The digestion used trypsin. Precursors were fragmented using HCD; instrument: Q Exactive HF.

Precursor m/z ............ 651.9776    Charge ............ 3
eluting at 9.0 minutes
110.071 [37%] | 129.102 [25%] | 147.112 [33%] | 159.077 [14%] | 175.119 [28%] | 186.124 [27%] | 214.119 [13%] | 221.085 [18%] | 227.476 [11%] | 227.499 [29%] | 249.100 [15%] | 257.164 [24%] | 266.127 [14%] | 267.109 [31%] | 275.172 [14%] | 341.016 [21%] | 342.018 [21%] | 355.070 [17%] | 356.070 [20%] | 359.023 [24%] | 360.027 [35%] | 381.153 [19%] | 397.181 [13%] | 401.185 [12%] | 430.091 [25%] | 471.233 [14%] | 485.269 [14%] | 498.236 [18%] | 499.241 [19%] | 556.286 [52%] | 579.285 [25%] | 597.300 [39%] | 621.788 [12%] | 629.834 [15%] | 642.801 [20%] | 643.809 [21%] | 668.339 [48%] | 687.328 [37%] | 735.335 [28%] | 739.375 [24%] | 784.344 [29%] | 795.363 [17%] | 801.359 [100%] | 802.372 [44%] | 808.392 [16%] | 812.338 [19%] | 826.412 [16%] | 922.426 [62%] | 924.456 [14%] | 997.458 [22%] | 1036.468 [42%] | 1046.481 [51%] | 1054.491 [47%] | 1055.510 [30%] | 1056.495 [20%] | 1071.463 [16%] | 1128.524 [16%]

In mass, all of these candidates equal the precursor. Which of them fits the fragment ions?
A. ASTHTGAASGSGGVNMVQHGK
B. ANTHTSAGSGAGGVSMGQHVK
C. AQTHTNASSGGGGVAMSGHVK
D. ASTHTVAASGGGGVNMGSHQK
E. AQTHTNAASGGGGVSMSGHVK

Candidate D.

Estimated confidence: 0.99
Explained peaks: y(7)+ 801.359; b(11)-H2O+ 922.426; y(5)+ 556.286; b(7)+ 668.339; b(13)+ 1054.491; b(13)-H2O+ 1036.468; b(6)+ 597.300; y(6)+ 687.328; imm. H 110.071; y(1)+ 147.112; y(7)-NH3+ 784.344; VN-CO internal 186.124; b(6)-H2O+ 579.285; y(1)-H2O+ 129.102; b(8)+ 739.375; b(12)+ 997.458; y(14)++ 643.809; b(12)++ 499.241; b(5)+ 498.236; y(12)+ 1128.524; b(9)-H2O+ 808.392; b(9)+ 826.412; HQ internal 266.127; b(2)+ 159.077; y(2)+ 275.172; VN internal 214.119; b(4)+ 397.181; y(7)++ 401.185